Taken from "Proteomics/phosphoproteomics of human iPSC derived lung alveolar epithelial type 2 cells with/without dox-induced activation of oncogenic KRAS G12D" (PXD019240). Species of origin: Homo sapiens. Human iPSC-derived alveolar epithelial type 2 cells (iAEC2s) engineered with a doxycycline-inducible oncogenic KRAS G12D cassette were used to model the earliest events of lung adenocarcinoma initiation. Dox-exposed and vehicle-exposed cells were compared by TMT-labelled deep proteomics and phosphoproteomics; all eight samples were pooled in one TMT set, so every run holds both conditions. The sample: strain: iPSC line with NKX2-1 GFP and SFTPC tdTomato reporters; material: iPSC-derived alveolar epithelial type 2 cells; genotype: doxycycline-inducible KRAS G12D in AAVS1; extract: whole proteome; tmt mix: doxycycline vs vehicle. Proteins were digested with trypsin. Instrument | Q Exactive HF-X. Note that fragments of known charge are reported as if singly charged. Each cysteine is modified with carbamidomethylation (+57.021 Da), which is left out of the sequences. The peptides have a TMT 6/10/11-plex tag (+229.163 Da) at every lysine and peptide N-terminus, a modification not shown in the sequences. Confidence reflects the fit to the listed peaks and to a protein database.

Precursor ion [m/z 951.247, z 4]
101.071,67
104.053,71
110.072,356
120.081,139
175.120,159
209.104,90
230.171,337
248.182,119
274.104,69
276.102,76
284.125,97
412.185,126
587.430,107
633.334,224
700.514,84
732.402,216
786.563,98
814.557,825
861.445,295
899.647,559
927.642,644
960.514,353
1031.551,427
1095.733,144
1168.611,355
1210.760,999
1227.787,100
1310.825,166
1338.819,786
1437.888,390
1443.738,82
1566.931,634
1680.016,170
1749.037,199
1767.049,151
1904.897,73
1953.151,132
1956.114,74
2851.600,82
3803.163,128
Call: KLNIPADQVELSMGMSADFQHAVEVGSTNVR
Confidence: 0.99
Modifications: only the fixed ones | Share of listed intensity explained: 94% | Cleavages seen: 20 of 30 | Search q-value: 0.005 | Protein: Pyridoxal phosphate homeostasis protein (PLPBP, O94903) | Organism: Homo sapiens | Observed mass: 3800.959 Da
Labelled peaks:
101.071,67 <Imm-Q>
104.053,71 <Imm-M>
110.072,356 <Imm-H>
120.081,139 <Imm-F>
175.120,159 <y1>
209.104,90 <internal HA>
230.171,337 <whole tag>
248.182,119 <n/a>
274.104,69 <internal SAD>
276.102,76 <internal SMG>
284.125,97 <internal PAD>
412.185,126 <internal PADQ>
587.430,107 <b1>
633.334,224 <y6>
700.514,84 <b2>
732.402,216 <y7>
786.563,98 <a3>
814.557,825 <b3>
861.445,295 <y8>
899.647,559 <a4>
927.642,644 <b4>
960.514,353 <y9>
1031.551,427 <y10>
1095.733,144 <b6>
1168.611,355 <y11>
1210.760,999 <b7>
1227.787,100 <n/a>
1310.825,166 <a8>
1338.819,786 <b8>
1437.888,390 <b9>
1443.738,82 <y13>
1566.931,634 <b10>
1680.016,170 <b11>
1749.037,199 <b12-H2O>
1767.049,151 <b12>
1904.897,73 <y18>
1953.151,132 <n/a>
1956.114,74 <n/a>
2851.600,82 <n/a>
3803.163,128 <n/a>